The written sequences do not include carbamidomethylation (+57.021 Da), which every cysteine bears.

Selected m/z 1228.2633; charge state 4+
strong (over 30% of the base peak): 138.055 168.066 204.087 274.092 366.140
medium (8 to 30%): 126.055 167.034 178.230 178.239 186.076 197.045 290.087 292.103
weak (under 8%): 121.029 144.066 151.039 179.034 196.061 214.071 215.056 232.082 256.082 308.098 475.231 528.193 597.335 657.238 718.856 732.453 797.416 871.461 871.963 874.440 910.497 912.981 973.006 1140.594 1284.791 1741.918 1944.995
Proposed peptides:
* GLGFN[Glycan:HexNAc5Hex6NeuAc3NeuGc1]LTELAEAEIHK, 90%
Mods: an N-glycan of composition HexNAc5Hex6NeuAc3NeuGc1 on N5
Bonds covered: 4 of 15
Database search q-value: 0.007
Protein: Alpha-1-antiproteinase (SERPINA1, P34955)
Residues: 101-116
Neutral mass: 4909.024 Da
Order not shown by the fragments: G1-L6, T7-E8, A10-E11, A12-K16
Interpreted peaks: 204.09 oxonium HexNAc, 138.06 oxonium HexNAc fragment, 274.09 oxonium NeuAc-H2O, 366.14 oxonium HexHexNAc, 168.07 oxonium HexNAc-2H2O, 186.08 oxonium HexNAc-H2O, 292.10 oxonium NeuAc, 290.09 oxonium NeuGc-H2O, 144.07 oxonium HexNAc fragment, 1945.00 Y1, 871.96 Y0++ M+1, 973.01 Y1++, 1140.59 y_10, 871.46 Y0++, 1741.92 Y0, 657.24 oxonium HexHexNAcNeuAc, 528.19 oxonium Hex2HexNAc, 910.50 y_8, 797.42 y_7, 597.34 y_5, 308.10 oxonium NeuGc

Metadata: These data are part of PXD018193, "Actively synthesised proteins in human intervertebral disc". Organism(s): Homo sapiens. Conditions of this sample: material: nucleus pulposus; clinical group: adolescent idiopathic scoliosis (young, non-degenerated); treatment: ex vivo explant culture with heavy arginine and lysine in hypoxia (1% oxygen); time: 7 days; medium: arginine- and lysine-free alpha-MEM with 10% dialysed FBS, Arg6 and Lys4. The digesting enzyme was trypsin. Instrument: Orbitrap Fusion Lumos, HCD.